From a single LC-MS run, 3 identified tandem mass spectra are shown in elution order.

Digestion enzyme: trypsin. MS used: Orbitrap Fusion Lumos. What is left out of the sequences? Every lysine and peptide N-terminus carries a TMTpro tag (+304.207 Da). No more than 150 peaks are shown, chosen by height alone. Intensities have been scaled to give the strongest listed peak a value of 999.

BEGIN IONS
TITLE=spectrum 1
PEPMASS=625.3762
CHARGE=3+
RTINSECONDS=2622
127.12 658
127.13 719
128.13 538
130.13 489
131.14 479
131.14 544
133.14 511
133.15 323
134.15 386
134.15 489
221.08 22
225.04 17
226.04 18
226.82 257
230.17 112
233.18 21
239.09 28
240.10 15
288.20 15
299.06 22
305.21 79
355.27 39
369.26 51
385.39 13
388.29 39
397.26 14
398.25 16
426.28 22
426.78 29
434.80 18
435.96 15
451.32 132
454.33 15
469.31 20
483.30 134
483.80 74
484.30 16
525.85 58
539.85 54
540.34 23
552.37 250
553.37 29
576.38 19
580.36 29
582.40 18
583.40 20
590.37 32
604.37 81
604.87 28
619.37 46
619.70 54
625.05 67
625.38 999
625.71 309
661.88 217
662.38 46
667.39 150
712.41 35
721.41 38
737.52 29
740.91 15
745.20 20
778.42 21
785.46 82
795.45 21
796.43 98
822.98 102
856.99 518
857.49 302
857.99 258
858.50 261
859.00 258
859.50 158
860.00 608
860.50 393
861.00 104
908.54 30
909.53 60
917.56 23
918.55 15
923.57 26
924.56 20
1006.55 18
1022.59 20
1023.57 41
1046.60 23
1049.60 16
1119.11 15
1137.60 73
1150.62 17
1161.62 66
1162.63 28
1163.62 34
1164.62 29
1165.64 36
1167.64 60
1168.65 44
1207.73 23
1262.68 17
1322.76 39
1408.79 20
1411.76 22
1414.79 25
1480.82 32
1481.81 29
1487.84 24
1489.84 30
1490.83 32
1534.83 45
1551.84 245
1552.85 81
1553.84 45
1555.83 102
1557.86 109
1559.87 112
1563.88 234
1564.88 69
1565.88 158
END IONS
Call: KNNLQ[Deamidated]DTK
How sure: 85%
Could also be: KNN[Deamidated]LQDTK [10%]
Protein: DM2 domain-containing protein (Bd1337, Q6MNC2) | Location: 98-105 | Order not fixed by the main ion series: none
Ions assigned (best match): 127.12 = reporter ion; 127.13 = reporter ion; 128.13 = reporter ion; 130.13 = reporter ion; 131.14 = reporter ion; 131.14 = reporter ion; 133.14 = reporter ion; 133.15 = reporter ion; 134.15 = reporter ion; 134.15 = reporter ion; 305.21 = whole tag; 369.26 = b1²⁺; 426.28 = b2²⁺; 451.32 = y1; 483.30 = b3²⁺; 539.85 = b4²⁺; 552.37 = y2; 553.37 = y2 isotope; 604.37 = b5²⁺; 604.87 = b5²⁺ isotope; 619.37 = precursor-H2O³⁺; 619.70 = precursor-H2O³⁺ isotope; 625.38 = precursor³⁺; 625.71 = precursor³⁺ isotope; 661.88 = b6²⁺; 662.38 = b6²⁺ isotope; 667.39 = y3; 712.41 = b7²⁺; 737.52 = b1; 778.42 = y4-H2O; 796.43 = y4; 909.53 = y5; 1006.55 = y6-NH3; 1023.57 = y6; 1137.60 = y7; 1207.73 = b5; 1322.76 = b6

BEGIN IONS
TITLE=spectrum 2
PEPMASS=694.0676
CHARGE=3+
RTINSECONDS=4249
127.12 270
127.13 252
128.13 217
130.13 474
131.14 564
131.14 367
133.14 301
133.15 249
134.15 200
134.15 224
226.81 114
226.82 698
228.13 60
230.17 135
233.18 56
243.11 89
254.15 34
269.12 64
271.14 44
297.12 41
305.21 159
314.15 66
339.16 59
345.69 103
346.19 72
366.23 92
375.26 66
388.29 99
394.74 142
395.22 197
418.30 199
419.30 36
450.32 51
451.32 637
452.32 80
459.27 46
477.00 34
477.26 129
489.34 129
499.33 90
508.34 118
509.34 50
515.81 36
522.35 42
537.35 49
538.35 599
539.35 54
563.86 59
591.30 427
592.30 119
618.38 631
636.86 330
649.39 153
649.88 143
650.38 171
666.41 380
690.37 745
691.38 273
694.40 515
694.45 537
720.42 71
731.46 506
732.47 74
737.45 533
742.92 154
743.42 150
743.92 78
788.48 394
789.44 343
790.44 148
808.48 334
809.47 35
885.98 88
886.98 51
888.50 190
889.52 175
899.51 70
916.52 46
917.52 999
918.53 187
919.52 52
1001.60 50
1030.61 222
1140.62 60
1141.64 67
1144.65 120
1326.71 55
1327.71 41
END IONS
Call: IAEIGELNQAAQSK
How sure: 99%
Protein: Nitrogen assimilation regulatory protein NtrX (ntrX, Q6MIW1) | Location: 242-255 | Termini: one end was not made by the enzyme | Order not fixed by the main ion series: none
Ions assigned: 127.12 = reporter ion; 127.13 = reporter ion; 128.13 = reporter ion; 130.13 = reporter ion; 131.14 = reporter ion; 131.14 = reporter ion; 133.14 = reporter ion; 133.15 = reporter ion; 134.15 = reporter ion; 134.15 = reporter ion; 228.13 = internal-LN; 243.11 = internal-NQ; 271.14 = internal-QAA; 305.21 = whole tag; 314.15 = internal-NQA; 418.30 = b1; 419.30 = b1 isotope; 451.32 = y1; 452.32 = y1 isotope; 489.34 = b2; 538.35 = y2; 539.35 = y2 isotope; 618.38 = b3; 649.39 = y3-NH3; 666.41 = y3; 720.42 = y4-NH3; 731.46 = b4; 732.47 = b4 isotope; 737.45 = y4; 788.48 = b5; 808.48 = y5; 899.51 = b6-H2O; 917.52 = b6; 918.53 = b6 isotope; 919.52 = y6-NH3; 1030.61 = b7; 1144.65 = b8; 1326.71 = b10-NH3; 1327.71 = b10-NH3 isotope

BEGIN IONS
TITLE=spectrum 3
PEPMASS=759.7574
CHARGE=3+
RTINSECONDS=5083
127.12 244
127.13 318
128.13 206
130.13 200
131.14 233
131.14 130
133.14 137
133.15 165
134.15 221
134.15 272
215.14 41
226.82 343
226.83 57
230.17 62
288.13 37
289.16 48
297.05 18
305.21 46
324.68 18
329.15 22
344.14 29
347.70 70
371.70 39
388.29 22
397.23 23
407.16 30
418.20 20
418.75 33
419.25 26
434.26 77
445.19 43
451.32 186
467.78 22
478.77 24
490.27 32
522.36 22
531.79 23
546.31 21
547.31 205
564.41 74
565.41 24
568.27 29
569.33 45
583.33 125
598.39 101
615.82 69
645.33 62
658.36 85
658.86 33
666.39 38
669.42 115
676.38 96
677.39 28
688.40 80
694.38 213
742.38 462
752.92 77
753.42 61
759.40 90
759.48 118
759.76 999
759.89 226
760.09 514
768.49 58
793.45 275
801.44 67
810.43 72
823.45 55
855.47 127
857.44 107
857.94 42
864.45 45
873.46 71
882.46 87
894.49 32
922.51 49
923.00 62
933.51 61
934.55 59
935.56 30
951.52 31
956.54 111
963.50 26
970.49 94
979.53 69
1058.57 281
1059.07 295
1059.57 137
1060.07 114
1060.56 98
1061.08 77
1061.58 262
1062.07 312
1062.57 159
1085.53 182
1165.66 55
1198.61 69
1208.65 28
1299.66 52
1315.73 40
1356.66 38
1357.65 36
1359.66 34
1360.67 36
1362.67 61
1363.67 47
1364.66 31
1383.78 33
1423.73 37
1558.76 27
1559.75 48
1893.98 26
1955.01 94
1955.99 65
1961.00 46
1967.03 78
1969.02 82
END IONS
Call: EIEFASLNIPASDIK + a sodium ion in place of a proton (+21.982 Da) (site open)
How sure: 90%
Protein: Electron transfer flavoprotein subunit beta (etfB, Q6MRQ2) | Location: 203-217
Ions assigned: 127.12 = reporter ion; 127.13 = reporter ion; 128.13 = reporter ion; 130.13 = reporter ion; 131.14 = reporter ion; 131.14 = reporter ion; 133.14 = reporter ion; 133.15 = reporter ion; 134.15 = reporter ion; 134.15 = reporter ion; 305.21 = whole tag; 434.26 = b1; 451.32 = y1; 478.77 = y6²⁺; 564.41 = y2; 565.41 = y2 isotope; 583.33 = y8-H2O²⁺; 676.38 = b3; 677.39 = b3 isotope; 759.76 = precursor³⁺; 760.09 = precursor³⁺ isotope; 801.44 = y12²⁺; 823.45 = b4; 894.49 = b5; 922.51 = y14²⁺; 956.54 = y6; 963.50 = b6-H2O; 1165.66 = y8-H2O; 1208.65 = b8; 1383.78 = y10